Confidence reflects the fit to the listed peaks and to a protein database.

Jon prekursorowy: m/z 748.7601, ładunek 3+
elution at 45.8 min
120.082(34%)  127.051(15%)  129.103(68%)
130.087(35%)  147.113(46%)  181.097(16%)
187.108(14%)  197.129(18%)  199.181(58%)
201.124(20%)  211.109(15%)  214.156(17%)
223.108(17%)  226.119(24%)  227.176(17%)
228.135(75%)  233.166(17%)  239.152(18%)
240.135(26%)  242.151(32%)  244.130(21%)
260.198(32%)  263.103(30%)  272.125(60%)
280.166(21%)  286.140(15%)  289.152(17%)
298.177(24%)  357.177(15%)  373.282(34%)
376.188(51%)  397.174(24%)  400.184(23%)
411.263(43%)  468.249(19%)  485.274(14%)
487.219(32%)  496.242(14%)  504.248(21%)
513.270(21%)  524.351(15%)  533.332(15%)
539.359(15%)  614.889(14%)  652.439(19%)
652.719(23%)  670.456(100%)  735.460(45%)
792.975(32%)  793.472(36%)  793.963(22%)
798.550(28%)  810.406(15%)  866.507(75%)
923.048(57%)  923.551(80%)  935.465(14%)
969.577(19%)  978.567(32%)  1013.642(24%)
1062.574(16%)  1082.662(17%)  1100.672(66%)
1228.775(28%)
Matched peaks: 147.113 y1 +K, 260.198 y2 +I, 373.282 y3 +L, 670.456 y6 +PTV, 798.550 y7 +K, 1013.642 y9 +SQ, 1100.672 y10 +S, 1228.775 y11 +K, 614.889 y11^2, 735.460 y13^2 +LQ, 792.975 y14^2 +D, 866.507 y15^2 +F, 923.048 y16^2 +L, 272.125 b3 +GDV, 400.184 b4 +Q, 513.270 b5 +L, 129.103 y1-H2O, 130.087 y1-NH3, 652.439 y6-H2O, 1082.662 y10-H2O, 978.567 y17-NH3^2, 496.242 b5-NH3, 244.130 a3, 485.274 a5, 199.181 int(LI-CO), 201.124 int(TV), 214.156 int(QL-CO), 227.176 int(LI), 228.135 int(VQ), 242.151 int(QL), 263.103 int(FD), 280.166 int(PTV-H2O), 298.177 int(PTV), 357.177 int(DLQ), 376.188 int(LFD), 411.263 int(PTVL), 504.248 int(QLFD), 524.351 int(PTVLI), 120.082 imm F, 793.472 y14^2 isotope, 923.551 y16^2 isotope
Interpretation: GDVQLFDLQKSSQKPTVLIK
ID confidence: firm
Modified residues: none
Calculated mass: 2243.2525 Da
Cleavages seen: 13 of 19
Protein's organism: Homo sapiens
Order taken from the database: G1-V3, L8-Q9, S12-Q13, P15-V17

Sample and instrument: Taxonomy: Homo sapiens. The proteins were cleaved with trypsin. Fragmentation technique: HCD.